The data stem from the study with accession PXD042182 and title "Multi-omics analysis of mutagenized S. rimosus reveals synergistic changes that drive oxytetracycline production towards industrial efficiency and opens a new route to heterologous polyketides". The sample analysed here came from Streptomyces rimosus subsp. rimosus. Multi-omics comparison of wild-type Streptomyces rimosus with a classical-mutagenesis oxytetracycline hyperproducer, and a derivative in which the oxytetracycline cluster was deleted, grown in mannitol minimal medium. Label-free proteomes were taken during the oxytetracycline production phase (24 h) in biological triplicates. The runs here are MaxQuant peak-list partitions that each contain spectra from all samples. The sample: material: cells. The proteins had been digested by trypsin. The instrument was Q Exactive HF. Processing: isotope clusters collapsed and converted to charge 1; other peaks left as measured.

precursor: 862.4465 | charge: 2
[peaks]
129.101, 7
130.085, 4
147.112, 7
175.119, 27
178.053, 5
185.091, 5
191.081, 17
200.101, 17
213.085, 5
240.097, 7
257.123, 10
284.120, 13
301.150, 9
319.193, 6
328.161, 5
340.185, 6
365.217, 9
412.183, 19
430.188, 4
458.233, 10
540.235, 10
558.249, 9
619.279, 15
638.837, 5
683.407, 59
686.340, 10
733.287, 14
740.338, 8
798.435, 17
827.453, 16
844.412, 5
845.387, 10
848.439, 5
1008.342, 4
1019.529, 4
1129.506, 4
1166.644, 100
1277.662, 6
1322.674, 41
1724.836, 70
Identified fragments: y1 147.112, y3 319.193, y7 683.407, y9 827.453, y12 1166.644, b4 430.188, b5 558.249, y1-H2O 129.101, y1-NH3 130.085, y13-NH3 1277.662, y13-H2O++ 638.837, b2-H2O 213.085, b3-H2O 284.120, b4-H2O 412.183, b5-H2O 540.235, internal-SP 185.091, internal-AQ 200.101, internal-QQ 257.123, internal-TAQ 301.150, internal-AQQ 328.161, internal-PLE 340.185, internal-PPAV 365.217
Peptide call: ETAQQPLEGSPPAVATK (confidence 0.90)
Formula: C74H122N20O27; Calculated mass: 1722.8788 Da; Mass error: -0.2 ppm; Explained intensity: 55%; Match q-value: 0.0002; Source protein: Proline/betaine transporter (proP1, A0ABY3Z5K3); Protein positions: 480-496; Organism: Streptomyces rimosus; Order not fixed by the main ion series: E1-Q4, P6-E8, G9-S10, P11-V14, A15-T16